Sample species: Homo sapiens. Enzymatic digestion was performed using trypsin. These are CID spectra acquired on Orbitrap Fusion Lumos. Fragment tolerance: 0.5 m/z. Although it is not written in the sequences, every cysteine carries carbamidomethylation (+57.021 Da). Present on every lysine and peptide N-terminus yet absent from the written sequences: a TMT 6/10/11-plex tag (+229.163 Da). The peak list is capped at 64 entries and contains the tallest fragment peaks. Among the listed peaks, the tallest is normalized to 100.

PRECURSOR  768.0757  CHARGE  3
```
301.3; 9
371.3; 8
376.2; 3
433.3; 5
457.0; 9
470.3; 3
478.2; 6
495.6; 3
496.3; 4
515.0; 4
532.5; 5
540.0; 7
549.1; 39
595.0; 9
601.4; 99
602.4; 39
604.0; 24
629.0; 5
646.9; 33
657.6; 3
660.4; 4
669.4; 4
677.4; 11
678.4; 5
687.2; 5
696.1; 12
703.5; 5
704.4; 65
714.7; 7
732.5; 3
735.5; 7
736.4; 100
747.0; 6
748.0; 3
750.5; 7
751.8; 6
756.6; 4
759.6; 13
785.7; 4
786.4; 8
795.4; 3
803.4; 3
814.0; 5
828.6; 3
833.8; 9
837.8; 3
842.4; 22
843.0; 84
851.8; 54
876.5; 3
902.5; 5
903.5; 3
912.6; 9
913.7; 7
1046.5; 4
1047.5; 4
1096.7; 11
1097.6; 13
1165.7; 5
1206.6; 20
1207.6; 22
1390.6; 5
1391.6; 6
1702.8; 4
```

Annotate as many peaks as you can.
376.2  y1 +K
433.3  y2 +G
601.4  y4 +PA
912.6  y7 +PTI
457.0  y7^2
1096.7  y9 +PS
549.1  y9^2
629.0  y10^2 +C
657.6  y11^2 +G
677.4  b5
902.5  b7 +PQ
1046.5  b9 +SG
1206.6  b10 +C
604.0  b10^2
1390.6  b12 +PS
696.1  b12^2
851.8  b15^2 +PTI
540.0  y9-18^2
595.0  b10-18^2
735.5  b13-18^2
842.4  b15-18^2
301.3  a1 or y4^2
602.4  y4 M+1
678.4  b5 M+1
903.5  b7 M+1
913.7  y7 M+1

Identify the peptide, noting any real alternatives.
  VSSSSPQSGCPSPTIPAGK, probability 99%

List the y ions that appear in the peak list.
y1, y2, y4, y7, y9, y10 and y11.

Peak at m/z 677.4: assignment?
Assignment for m/z 677.4: b5, i.e. the first 5 residues (VSSSS), charge 1+.

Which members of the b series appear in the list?
b5, b7, b9, b10, b12 and b15.

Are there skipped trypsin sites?
Zero.